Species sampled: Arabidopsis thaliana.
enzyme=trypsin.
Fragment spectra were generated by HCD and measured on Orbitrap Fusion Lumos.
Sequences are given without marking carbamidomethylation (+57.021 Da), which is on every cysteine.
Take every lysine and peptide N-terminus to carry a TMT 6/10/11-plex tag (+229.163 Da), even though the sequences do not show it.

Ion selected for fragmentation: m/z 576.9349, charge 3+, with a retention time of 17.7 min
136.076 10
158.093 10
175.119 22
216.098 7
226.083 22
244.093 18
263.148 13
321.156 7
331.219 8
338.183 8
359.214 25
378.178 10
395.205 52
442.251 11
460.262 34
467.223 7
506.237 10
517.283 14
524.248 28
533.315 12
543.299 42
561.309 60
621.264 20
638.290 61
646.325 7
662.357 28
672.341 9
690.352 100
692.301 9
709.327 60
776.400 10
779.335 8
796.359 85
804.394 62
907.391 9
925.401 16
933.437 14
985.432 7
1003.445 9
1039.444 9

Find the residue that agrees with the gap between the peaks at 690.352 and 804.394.
The spacing of 114.042 matches asparagine (N), whose residue mass is 114.043.

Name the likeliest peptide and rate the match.
ETTENESANEGYR - very high

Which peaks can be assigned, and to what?
136.08: Imm-Y | 158.09: y1-NH3 | 175.12: y1 | 216.10: internal EN-CO | 226.08: internal EN-H2O | 244.09: internal EN | 321.16: y2-NH3 | 331.22: a1 | 338.18: y2 | 359.21: b1 | 378.18: y3-NH3 | 395.21: y3 | 442.25: b2-H2O | 460.26: b2 | 506.24: y4-H2O | 524.25: y4 | 533.32: a3 | 543.30: b3-H2O | 561.31: b3 | 621.26: y5-NH3 | 638.29: y5 | 662.36: a4 | 672.34: b4-H2O | 690.35: b4 | 692.30: y6-NH3 | 709.33: y6 | 776.40: a5 | 779.34: y7-NH3 | 796.36: y7 | 804.39: b5 | 907.39: y8-H2O | 925.40: y8 | 933.44: b6 | 1003.45: b7-NH3 | 1039.44: y9